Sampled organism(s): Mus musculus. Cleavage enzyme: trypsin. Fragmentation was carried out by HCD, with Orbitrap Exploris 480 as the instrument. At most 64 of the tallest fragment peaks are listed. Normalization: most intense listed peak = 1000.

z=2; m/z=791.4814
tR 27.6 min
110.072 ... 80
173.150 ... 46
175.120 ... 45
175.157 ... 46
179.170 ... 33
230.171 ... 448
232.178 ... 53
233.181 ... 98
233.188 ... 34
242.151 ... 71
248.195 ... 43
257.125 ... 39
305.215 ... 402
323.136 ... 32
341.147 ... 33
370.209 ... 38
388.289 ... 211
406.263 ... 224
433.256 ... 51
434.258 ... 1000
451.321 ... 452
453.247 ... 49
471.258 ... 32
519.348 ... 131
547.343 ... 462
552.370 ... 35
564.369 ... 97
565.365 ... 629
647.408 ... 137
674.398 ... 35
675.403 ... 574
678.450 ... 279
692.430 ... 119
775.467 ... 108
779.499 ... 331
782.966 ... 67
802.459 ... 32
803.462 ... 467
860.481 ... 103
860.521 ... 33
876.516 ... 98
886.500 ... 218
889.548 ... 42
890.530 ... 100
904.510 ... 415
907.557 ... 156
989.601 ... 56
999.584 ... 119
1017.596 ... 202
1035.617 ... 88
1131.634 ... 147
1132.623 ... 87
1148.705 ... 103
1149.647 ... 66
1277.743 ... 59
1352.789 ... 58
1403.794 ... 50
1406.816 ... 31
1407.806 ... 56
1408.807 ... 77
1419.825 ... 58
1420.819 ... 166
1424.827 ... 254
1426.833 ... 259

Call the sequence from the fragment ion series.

The precursor's neutral mass is 1580.948 Da, given m/z 791.4814 and charge 2+.

y series, reading in from the C-terminus, initial value water plus a proton (19.018):
y1 451.321: +432.303 = K(+304.21)
y2 565.365: +114.044 = N
y3 678.450: +113.085 = L/I
y4 779.499: +101.049 = T
y5 907.557: +128.058 = Q
y6 1035.617: +128.060 = Q
y7 1148.705: +113.088 = L/I
Interval from the last y ion to the full peptide (MH+): 433.25 = E with the terminal +304.21

b fragments, read from the N-terminus, starting with one proton (1.007):
b1 434.258: +433.251 = E with the terminal +304.21
b2 547.343: +113.085 = L/I
b3 675.403: +128.060 = Q
b4 803.462: +128.059 = Q
b5 904.510: +101.048 = T
b6 1017.596: +113.086 = L/I
b7 1131.634: +114.038 = N
How far from the last b ion to MH+ minus water? 432.31 = K(+304.21)

The sequence assigned to this spectrum is [TMTpro]-ELQQTINK[TMTpro], and its computed mass is 1580.938 Da. These steps cannot tell L from I.

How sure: firm
Peak labels: int(LQ) at 242.151, int(QQ) at 257.125, whole tag at 305.215, int(LQQ) at 370.209, a(1) at 406.263, b(1) at 434.258, y(1) at 451.321, int(LQQT) at 471.258, a(2) at 519.348, b(2) at 547.343, y(2) at 565.365, a(3) at 647.408, b(3) at 675.403, y(3) at 678.450, a(4) at 775.467, y(4) at 779.499, parent-NH3++ at 782.966, b(4) at 803.462, a(5) at 876.516, b(5)-H2O at 886.500, y(5)-H2O at 889.548, y(5)-NH3 at 890.530, b(5) at 904.510, y(5) at 907.557, a(6) at 989.601, b(6)-H2O at 999.584, b(6) at 1017.596, y(6) at 1035.617, b(7) at 1131.634, y(7) at 1148.705